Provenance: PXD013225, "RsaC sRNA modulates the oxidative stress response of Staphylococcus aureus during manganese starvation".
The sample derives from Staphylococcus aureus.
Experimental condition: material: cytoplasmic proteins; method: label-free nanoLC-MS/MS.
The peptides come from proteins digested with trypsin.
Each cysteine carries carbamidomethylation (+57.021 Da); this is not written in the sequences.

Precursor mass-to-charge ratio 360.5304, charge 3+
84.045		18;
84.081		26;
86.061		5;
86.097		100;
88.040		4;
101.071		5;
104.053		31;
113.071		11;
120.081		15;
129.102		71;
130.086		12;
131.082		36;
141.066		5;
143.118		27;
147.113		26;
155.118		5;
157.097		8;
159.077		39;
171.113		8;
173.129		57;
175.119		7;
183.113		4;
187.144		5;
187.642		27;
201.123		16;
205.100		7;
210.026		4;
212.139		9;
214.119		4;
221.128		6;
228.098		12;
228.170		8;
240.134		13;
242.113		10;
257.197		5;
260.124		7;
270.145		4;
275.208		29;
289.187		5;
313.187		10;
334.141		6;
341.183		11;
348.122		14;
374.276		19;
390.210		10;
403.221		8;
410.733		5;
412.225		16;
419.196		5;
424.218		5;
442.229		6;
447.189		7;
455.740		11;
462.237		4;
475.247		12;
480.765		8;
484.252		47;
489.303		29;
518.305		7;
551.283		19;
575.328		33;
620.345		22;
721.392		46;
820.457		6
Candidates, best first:
  TGTVTMDVKK [99%]
Mods: none
Formula: C45H82N12O16S
Precursor mass error: +0.1 ppm
Bond coverage: 8 of 9
Protein: Large ribosomal subunit protein uL1 (rplA, P66091)
Residues: 142-151
Order not fixed by the main ion series: T1-G2
Labelled peaks: 147.11 y1, 275.21 y2, 374.28 y3, 187.64 y3 2+, 489.30 y4, 620.35 y5, 721.39 y6, 820.46 y7, 410.73 y7 2+, 159.08 b2, 260.12 b3, 129.10 y1-H2O, 130.09 y1-NH3, 257.20 y2-H2O, 480.77 y9-H2O 2+, 141.07 b2-H2O, 242.11 b3-H2O, 341.18 b4-H2O, 442.23 b5-H2O, 131.08 a2, 348.12 int(TMD), 447.19 int(VTMD), 84.08 imm K-NH3, 88.04 imm D, 104.05 imm M